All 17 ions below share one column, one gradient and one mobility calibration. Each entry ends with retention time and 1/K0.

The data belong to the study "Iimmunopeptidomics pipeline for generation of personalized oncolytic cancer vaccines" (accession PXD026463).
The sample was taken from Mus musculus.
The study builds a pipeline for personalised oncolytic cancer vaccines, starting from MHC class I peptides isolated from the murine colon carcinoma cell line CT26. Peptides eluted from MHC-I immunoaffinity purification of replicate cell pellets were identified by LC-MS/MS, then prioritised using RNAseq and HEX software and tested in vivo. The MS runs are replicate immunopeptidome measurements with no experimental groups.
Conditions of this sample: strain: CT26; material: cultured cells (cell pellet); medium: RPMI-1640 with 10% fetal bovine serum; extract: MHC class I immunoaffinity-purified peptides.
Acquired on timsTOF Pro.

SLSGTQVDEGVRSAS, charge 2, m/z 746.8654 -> 1/K0 1.030, RT 13.3 min
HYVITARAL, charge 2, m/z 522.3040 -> 1/K0 0.908, RT 14.1 min
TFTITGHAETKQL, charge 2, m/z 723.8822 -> 1/K0 1.058, RT 14.7 min
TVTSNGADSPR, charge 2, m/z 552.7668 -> 1/K0 0.912, RT 2.4 min
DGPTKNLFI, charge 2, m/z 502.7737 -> 1/K0 0.842, RT 21.4 min
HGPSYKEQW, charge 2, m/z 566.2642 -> 1/K0 0.909, RT 10.4 min
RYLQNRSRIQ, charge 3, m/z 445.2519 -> 1/K0 0.791, RT 3.2 min
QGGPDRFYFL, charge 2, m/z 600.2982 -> 1/K0 0.930, RT 24.4 min
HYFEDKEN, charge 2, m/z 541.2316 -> 1/K0 0.883, RT 13.0 min
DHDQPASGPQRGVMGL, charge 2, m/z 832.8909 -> 1/K0 1.080, RT 16.0 min
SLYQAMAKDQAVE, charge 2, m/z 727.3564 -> 1/K0 1.027, RT 16.7 min
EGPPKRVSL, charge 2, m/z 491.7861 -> 1/K0 0.884, RT 10.6 min
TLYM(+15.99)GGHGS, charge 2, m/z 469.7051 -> 1/K0 0.807, RT 3.9 min
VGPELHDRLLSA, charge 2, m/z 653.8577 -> 1/K0 0.981, RT 17.0 min
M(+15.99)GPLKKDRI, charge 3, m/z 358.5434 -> 1/K0 0.737, RT 1.6 min
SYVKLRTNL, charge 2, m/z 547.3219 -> 1/K0 0.936, RT 13.8 min
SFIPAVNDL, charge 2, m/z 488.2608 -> 1/K0 0.855, RT 27.3 min